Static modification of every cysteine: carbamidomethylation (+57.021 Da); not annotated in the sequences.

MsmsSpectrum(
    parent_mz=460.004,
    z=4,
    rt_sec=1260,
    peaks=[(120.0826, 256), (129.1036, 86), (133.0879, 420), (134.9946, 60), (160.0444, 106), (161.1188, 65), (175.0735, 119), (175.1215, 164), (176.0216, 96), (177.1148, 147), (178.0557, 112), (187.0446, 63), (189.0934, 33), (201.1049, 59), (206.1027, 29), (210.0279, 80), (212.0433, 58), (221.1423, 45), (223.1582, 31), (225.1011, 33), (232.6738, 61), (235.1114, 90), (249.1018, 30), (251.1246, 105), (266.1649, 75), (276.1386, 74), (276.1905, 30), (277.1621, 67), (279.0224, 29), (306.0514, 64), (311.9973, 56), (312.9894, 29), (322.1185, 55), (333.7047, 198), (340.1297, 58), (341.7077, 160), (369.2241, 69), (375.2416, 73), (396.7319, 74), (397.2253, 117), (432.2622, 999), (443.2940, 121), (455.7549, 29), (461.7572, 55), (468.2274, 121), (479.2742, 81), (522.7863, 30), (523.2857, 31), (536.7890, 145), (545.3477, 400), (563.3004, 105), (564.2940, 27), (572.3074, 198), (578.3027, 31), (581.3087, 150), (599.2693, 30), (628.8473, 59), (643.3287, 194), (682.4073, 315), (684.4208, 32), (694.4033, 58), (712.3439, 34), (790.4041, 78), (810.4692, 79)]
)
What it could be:
#1 DSHKLLADFQHIGSIR - fairly confident, 90%
Formula: C81H129N25O24
Monoisotopic mass: 1835.9642 Da
Intensity explained: 57%
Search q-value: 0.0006
Neutral mass: 1835.987 Da
Residues the ladder does not order: D1-H3, S14-I15
Identified fragments:
ion	m/z
immonium F	120.0826
a2	175.0735
y1	175.1215
internal-SH	225.1011
internal-HK	266.1649
internal-FQ	276.1386
b3-H2O	322.1185
b3	340.1297
y6^2	341.7077
y3	375.2416
y7-H2O^2	396.7319
y7-NH3^2	397.2253
y4	432.2622
b4	468.2274
y8^2	479.2742
y9^2	536.7890
y5	545.3477
b5-H2O	563.3004
y10^2	572.3074
b10^2	578.3027
b5	581.3087
y11^2	628.8473
y6	682.4073
b6	694.4033
y7	810.4692

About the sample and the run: Material from Mus musculus was analysed. Conditions of this sample: material: testis lysate; treatment: immunoprecipitation with anti-SMG7. Digestion was done with trypsin. The fragmentation method was HCD, and the measurements were made on LTQ Orbitrap Elite.